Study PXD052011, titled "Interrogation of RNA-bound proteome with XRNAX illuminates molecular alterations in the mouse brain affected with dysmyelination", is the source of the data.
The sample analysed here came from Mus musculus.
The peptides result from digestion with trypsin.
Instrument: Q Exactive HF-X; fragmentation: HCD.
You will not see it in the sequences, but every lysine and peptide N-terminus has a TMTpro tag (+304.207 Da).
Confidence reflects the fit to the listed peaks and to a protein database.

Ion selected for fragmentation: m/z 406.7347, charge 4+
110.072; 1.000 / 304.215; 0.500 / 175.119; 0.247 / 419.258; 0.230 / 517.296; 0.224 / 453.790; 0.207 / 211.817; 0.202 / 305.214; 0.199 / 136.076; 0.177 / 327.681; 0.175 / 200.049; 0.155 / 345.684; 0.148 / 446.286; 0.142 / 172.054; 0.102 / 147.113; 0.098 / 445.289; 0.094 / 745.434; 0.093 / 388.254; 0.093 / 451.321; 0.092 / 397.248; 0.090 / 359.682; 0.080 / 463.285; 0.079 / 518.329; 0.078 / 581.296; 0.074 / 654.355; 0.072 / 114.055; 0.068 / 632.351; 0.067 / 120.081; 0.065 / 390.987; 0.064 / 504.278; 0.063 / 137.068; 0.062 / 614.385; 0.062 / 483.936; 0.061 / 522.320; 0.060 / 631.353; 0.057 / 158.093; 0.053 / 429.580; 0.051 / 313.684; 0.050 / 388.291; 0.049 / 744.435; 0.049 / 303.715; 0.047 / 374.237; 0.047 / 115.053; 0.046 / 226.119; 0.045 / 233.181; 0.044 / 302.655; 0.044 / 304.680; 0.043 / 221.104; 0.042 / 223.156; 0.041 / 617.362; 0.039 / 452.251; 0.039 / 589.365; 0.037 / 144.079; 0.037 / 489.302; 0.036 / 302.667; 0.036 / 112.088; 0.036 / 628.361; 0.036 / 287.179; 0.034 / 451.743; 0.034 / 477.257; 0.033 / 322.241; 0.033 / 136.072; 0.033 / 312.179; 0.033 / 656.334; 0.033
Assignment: M[Oxidation]EHIADKR, 0.99
Modifications: oxidation on M1 | Formula: C57[13C]14H120N16[15N]4O20S | Monoisotopic mass: 1622.9060 Da | Mass error: +2.3 ppm | Share of listed intensity explained: 46% | Bond coverage: 7 of 7 | Protein's organism: Mus musculus | Precursor neutral mass: 1622.910 Da
Explained peaks:
m/z 175.119: y1
m/z 304.215: y2 2+
m/z 397.248: y4 2+
m/z 453.790: y5 2+
m/z 522.320: y6 2+
m/z 452.251: b1
m/z 581.296: b2
m/z 359.682: b3 2+
m/z 451.743: b5 2+
m/z 483.936: b7 3+
m/z 158.093: y1-NH3
m/z 517.296: b2-CH4SO
m/z 654.355: b3-CH4SO
m/z 110.072: immonium H
m/z 112.088: immonium R-NH3
m/z 305.214: cleaved tag